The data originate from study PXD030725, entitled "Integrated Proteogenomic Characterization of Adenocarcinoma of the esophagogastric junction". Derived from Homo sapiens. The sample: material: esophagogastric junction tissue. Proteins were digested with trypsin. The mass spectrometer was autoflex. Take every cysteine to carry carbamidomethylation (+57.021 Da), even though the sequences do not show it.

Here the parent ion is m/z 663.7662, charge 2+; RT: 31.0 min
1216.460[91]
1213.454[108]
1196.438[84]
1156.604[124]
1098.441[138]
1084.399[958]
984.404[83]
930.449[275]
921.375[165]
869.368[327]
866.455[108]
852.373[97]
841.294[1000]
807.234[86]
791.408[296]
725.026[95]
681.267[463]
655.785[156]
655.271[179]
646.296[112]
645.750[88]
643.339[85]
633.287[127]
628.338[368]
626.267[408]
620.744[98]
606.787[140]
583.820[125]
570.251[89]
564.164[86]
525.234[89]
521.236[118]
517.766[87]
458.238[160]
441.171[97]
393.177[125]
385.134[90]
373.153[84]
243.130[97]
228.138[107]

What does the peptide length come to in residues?
Residues: 10.

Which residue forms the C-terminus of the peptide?
K, lysine.

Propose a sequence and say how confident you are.
LEGWCCQMDK
Assignment confidence: very strong

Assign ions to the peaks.
243.130 (b2); 393.177 (y3); 521.236 (y4); 564.164 (int(GWCC)); 681.267 (y5); 841.294 (y6); 1084.399 (y8); 1213.454 (y9)

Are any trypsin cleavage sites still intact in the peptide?
None were missed.

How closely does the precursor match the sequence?
Against the calculated m/z of 663.7674, the error is -1.8 ppm.

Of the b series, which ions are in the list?
b2.

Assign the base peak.
Peak at m/z 841.294, assigned y6: the last 6 residues (CCQMDK), charge 1+.